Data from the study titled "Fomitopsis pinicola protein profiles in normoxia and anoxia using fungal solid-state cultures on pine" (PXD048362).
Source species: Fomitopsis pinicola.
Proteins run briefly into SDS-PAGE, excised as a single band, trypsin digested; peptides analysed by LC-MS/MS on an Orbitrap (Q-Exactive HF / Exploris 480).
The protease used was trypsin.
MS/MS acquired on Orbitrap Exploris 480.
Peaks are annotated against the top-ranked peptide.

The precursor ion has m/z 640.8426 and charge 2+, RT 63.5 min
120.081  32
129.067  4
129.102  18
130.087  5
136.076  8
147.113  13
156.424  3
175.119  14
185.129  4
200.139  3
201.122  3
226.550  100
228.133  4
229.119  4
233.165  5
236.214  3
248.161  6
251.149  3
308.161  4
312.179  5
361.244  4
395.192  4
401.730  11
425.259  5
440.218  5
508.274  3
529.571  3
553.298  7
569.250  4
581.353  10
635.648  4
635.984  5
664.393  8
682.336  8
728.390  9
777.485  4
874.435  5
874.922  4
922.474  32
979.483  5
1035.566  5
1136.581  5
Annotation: 175.12 = y1; 312.18 = y2; 425.26 = y3; 581.35 = y5; 728.39 = y6; 440.22 = b4; 553.30 = b5; 664.39 = y6-CH4SO; 308.16 = b3-H2O
Top candidate: [-17.0265]-QTLNIM[+15.9949]GVIHR 0.99
Molecular formula: C55H93N17O16S
Monoisotopic mass: 1279.6707 Da
Mass error: -0.0 ppm
Bond coverage: 6 of 10
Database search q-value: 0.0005